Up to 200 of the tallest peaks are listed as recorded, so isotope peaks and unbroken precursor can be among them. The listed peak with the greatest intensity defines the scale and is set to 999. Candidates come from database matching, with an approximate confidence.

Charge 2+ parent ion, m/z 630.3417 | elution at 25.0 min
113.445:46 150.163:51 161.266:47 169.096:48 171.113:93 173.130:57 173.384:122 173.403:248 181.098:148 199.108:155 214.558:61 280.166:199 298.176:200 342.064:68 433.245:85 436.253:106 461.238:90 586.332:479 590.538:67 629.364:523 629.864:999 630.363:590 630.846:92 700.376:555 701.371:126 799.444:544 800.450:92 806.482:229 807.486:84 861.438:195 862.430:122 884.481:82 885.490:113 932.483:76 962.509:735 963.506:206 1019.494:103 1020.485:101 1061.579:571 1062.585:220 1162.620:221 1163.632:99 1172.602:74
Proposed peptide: PTVYVNPSQVR (near certain)
Modifications: none
Theoretical neutral mass: 1258.6670 Da
Error: +1.5 ppm
Backbone bonds with an ion: 6 of 10
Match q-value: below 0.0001
Protein: Uncharacterized protein (FEAC_00890, A0A0D8FYY8)
Residues: 172-182
Protein's organism: Ferrimicrobium acidiphilum
Order not shown by the fragments: P7-R11
Labelled peaks: 586.332 y5 | 700.376 y6 | 799.444 y7 | 962.509 y8 | 1061.579 y9 | 1162.620 y10 | 199.108 b2 | 298.176 b3 | 461.238 b4 | 181.098 b2-H2O | 280.166 b3-H2O | 171.113 a2 | 433.245 a4 | 800.450 y7 13C | 963.506 y8 13C | 1062.585 y9 13C | 1163.632 y10 13C

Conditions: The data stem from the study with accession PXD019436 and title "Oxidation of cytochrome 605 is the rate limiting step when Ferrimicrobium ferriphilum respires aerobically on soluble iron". The material is from Ferrimicrobium acidiphilum DSM 19497. Conditions of this sample: run type: fraction series; strain: DSM 19497; material: cells; fraction: basic reverse phase fraction 08. Cleaved with trypsin. MS instrument: Orbitrap Fusion | fragmentation: HCD.